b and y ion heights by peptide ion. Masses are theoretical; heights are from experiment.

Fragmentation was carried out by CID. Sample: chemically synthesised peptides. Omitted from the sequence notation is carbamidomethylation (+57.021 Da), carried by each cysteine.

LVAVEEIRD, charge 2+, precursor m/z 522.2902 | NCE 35
• 831.421 <100> y_7
• 661.315 <52> y_5
• 455.771 <33> b_8(2+)
• 213.160 <28> b_2
• 760.384 <24> y_6
• 284.197 <18> b_3
• 383.265 <13> b_4
• 532.273 <13> y_4
• 512.308 <10> b_5
• 403.230 <9> y_3
• 290.146 <6> y_2
• 416.214 <5> y_7(2+)
• 641.350 <5> b_6
• 754.435 <4> b_7
• 465.748 <2> y_8(2+)
• 910.536 <2> b_8
• 930.489 <2> y_8

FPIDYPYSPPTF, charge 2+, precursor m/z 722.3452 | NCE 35
• 461.239 <100> y_4
• 983.451 <70> b_8
• 636.303 <29> b_5
• 808.388 <28> y_7
• 548.271 <26> y_5
• 896.419 <22> b_7
• 1278.604 <9> b_11
• 711.335 <8> y_6
• 364.187 <6> y_3
• 473.239 <3> b_4
• 267.134 <2> y_2
• 358.213 <2> b_3
• 733.356 <2> b_6
• 1080.504 <2> b_9
• 245.128 <1> b_2
• 971.451 <1> y_8
• 1086.478 <1> y_9

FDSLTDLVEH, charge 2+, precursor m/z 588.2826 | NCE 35
• 713.346 <100> y_6
• 913.463 <73> y_8
• 612.299 <43> y_5
• 263.103 <33> b_2
• 384.188 <24> y_3
• 497.272 <20> y_4
• 826.430 <20> y_7
• 564.266 <18> b_5
• 350.135 <14> b_3
• 463.219 <12> b_4
• 792.377 <10> b_7
• 457.235 <8> y_8(2+)
• 1028.490 <8> y_9
• 285.119 <6> y_2
• 679.293 <6> b_6
• 514.748 <4> y_9(2+)
• 891.446 <4> b_8
• 1020.488 <4> b_9